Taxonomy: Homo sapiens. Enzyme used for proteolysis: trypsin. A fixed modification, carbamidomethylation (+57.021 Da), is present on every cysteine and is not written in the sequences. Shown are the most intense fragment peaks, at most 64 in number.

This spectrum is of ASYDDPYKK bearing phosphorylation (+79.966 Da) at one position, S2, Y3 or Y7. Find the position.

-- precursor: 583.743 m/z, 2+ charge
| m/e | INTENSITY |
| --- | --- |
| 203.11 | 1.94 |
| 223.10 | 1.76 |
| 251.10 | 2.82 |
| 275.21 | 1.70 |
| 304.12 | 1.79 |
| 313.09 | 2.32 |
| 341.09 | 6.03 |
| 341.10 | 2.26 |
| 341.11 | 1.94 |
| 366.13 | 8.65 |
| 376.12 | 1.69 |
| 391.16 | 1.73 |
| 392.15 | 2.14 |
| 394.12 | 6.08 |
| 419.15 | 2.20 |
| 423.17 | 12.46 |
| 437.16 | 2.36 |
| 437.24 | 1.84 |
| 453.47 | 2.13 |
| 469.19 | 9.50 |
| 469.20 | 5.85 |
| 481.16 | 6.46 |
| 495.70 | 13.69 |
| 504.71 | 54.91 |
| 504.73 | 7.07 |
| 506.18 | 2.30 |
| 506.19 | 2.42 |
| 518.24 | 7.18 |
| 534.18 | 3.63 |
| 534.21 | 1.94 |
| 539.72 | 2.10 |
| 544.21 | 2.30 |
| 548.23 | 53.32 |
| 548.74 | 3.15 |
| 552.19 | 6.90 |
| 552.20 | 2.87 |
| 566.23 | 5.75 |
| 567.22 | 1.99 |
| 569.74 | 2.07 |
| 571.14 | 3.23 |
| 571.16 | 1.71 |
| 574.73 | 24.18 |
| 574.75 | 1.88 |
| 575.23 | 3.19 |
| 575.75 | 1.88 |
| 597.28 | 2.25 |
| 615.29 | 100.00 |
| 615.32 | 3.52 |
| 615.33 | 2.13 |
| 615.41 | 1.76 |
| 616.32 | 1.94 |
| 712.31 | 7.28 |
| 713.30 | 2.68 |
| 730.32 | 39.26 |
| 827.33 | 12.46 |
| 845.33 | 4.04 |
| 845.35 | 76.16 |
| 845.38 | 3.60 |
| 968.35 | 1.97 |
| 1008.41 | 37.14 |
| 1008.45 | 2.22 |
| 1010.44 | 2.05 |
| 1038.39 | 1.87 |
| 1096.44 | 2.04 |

With the modification on Y7 there is a fit to y4 at 615.29, y5 at 730.32 and y6 at 845.35; with it on Y3 there is not. Judged by y7++ at 504.71, y4 at 615.29 and y6 at 845.35, the fit is to Y7 and not to S2. So it is Y7: ASYDDPY(ph)KK.

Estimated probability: 99%
Explained peaks: 251.10: internal-SY, 275.21: y2, 304.12: b3-H2O, 341.09: internal-PY(ph), 394.12: internal-YDD, 419.15: b4-H2O, 423.17: y6++, 437.16: b4, 469.19: internal-PY(ph)K, 481.16: internal-SYDD, 495.70: y7-H2O++, 504.71: y7++, 518.24: y3, 534.18: b5-H2O, 548.23: y8++, 552.19: b5, 571.14: internal-DDPY(ph), 574.73: parent-H2O++, 575.23: parent-NH3++, 597.28: y4-H2O, 615.29: y4, 712.31: y5-H2O, 713.30: y5-NH3, 730.32: y5, 827.33: y6-H2O, 845.35: y6, 1008.41: y7